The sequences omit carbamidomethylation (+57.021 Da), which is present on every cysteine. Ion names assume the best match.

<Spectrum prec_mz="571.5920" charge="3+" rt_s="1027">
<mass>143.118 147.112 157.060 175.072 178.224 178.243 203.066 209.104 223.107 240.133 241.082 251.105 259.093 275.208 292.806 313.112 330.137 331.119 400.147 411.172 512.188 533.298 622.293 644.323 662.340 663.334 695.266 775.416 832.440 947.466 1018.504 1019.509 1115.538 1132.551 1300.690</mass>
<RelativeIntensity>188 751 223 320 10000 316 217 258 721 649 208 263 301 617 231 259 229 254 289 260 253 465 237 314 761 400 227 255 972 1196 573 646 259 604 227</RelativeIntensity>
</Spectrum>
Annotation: 147.112 is y1 | 223.107 is a2 | 251.105 is b2 | 275.208 is y2 | 533.298 is y4 | 622.293 is y11-NH3(2+) | 644.323 is y5-H2O | 662.340 is y5 | 695.266 is b6 | 775.416 is y6 | 832.440 is y7 | 947.466 is y8 | 1018.504 is y9 | 1019.509 is y9 iso1 | 1115.538 is y10-NH3 | 1132.551 is y10
Proposed sequence: YSDSQNADGIEEEKK
Certainty: secure
Formula: C70H109N19O31
Monoisotopic mass: 1711.7537 Da
Precursor error: +0.3 ppm
Intensity explained: 37%
Cleavages seen: 10 of 14
Precursor neutral mass: 1711.754 Da
Order not fixed by the main ion series: Y1-S2, D3-Q5

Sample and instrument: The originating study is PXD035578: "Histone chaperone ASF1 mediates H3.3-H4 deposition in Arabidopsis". This one is from Arabidopsis thaliana. Conditions of this sample: strain: Col-0; method: IP-MS, 140 min gradient, Orbitrap. The protein sample was treated with trypsin for digestion. Fragmentation method: HCD.